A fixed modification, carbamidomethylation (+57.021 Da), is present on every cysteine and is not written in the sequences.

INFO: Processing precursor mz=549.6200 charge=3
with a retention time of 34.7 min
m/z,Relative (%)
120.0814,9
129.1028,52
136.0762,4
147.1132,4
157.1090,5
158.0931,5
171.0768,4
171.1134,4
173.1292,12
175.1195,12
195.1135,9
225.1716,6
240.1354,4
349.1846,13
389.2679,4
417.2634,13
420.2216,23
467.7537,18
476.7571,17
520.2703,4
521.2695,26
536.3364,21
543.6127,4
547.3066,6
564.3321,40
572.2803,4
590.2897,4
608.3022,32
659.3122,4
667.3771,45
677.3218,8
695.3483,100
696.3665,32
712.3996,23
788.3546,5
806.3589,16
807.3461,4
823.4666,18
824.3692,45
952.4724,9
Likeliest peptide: RIFFMKESSTASSR (0.90)
Precursor mass error: +8.2 ppm | Share of listed intensity explained: 53% | Bond coverage: 10 of 13 | Protein's organism: Homo sapiens | Order not shown by the fragments: R1-F3
Peak assignments: 120.0814 imm(F), 157.1090 y1-18, 158.0931 y1-17, 175.1195 y1, 349.1846 y3, 389.2679 a3, 417.2634 b3, 420.2216 y4, 467.7537 b7-18^2, 476.7571 b7^2, 520.2703 b8^2, 521.2695 y5, 536.3364 a4, 543.6127 p-18^3, 547.3066 b4-17, 564.3321 b4, 590.2897 y6-18, 608.3022 y6, 677.3218 y7-18, 806.3589 y8-18, 807.3461 y8-17, 823.4666 b6, 824.3692 y8, 952.4724 y9

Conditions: Species sampled: Homo sapiens. Digestion of the proteins employed trypsin. Fragmentation | HCD.